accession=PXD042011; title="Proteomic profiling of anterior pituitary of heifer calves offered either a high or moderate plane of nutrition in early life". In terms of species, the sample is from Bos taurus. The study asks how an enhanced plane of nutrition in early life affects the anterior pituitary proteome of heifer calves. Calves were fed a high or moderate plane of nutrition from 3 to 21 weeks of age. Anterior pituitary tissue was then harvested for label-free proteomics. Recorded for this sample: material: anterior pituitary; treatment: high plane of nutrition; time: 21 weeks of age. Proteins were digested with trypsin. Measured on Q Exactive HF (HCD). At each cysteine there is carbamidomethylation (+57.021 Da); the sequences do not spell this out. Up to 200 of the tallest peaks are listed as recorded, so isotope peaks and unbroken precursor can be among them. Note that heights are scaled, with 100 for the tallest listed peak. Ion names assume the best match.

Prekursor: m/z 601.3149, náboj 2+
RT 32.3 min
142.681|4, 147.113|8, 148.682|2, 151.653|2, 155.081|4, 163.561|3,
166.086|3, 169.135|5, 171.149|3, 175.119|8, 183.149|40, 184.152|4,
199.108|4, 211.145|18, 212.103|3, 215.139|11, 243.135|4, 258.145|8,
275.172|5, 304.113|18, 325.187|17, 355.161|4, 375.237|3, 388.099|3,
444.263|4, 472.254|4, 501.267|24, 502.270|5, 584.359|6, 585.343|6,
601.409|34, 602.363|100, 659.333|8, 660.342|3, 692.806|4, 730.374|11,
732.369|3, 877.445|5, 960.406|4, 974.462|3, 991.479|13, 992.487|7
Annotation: {"147.113": "y1", "183.149": "a2", "184.152": "a2 isotope", "199.108": "internal TP", "211.145": "b2", "258.145": "y2-NH3", "275.172": "y2", "325.187": "b3", "355.161": "internal PEQ", "444.263": "a4", "472.254": "b4", "501.267": "y4", "502.270": "y4 isotope", "659.333": "y6", "660.342": "y6 isotope", "730.374": "y7", "877.445": "y8", "974.462": "y9-NH3", "991.479": "y9", "992.487": "y9 isotope"}
Proposed peptides:
1. PLNFAGTPEQK (prob. 99%)
Chemical formula: C54H84N14O17
Backbone bonds with an ion: 7 of 10
Precursor neutral mass: 1200.615 Da